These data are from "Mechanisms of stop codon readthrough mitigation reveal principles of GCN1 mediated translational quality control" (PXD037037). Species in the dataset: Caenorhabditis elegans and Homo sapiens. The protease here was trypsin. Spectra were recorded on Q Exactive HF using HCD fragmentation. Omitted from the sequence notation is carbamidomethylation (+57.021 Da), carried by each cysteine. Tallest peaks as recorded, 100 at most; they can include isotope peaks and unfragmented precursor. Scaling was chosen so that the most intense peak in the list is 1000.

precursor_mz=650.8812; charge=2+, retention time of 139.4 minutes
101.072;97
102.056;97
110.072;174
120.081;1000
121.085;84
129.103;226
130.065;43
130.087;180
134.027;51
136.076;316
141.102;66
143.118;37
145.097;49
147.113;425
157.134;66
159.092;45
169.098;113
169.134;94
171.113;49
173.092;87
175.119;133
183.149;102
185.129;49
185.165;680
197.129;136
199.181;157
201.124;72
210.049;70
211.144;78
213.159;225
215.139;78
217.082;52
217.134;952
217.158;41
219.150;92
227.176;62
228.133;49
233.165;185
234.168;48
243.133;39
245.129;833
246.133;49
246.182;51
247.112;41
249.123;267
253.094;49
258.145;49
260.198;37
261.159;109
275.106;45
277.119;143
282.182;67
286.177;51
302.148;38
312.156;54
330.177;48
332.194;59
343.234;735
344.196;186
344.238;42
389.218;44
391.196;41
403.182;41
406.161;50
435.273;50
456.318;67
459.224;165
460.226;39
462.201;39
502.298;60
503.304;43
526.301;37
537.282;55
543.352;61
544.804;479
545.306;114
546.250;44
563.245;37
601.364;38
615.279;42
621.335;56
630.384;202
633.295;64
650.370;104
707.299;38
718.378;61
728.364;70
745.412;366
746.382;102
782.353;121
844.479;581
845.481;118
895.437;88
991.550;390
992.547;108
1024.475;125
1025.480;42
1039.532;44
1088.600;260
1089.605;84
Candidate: VLPFVDSSLPVK (confident)
PTMs: none | Chemical formula: C62H101N13O17 | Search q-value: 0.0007 | Source protein: LYSozyme (lys-8, Q09975) | Protein positions: 25-36 | Species: Caenorhabditis elegans | Precursor neutral mass: 1299.748 Da | Residues whose order the peaks leave open: V1-L2
Assigned peaks:
147.113,y1+ +K
246.182,y2+ +V
343.234,y3+ +P
456.318,y4+ +L
543.352,y5+ +S
630.384,y6+ +S
745.412,y7+ +D
844.479,y8+ +V
991.550,y9+ +F
1088.600,y10+ +P
544.804,y10++
213.159,b2+ +VL
129.103,y1-H2O+
130.087,y1-NH3+
185.165,a2+
169.134,internal PV-CO
183.149,internal LP-CO
197.129,internal PV
201.124,internal SL
211.144,internal LP
217.134,internal PF-CO
245.129,internal PF
344.196,internal PFV
403.182,internal DSSL
459.224,internal PFVD
120.081,F immonium
121.085,F immonium isotope
246.133,internal PF isotope
344.238,y3+ isotope
460.226,internal PFVD isotope
545.306,y10++ isotope
845.481,y8+ isotope
992.547,y9+ isotope
1089.605,y10+ isotope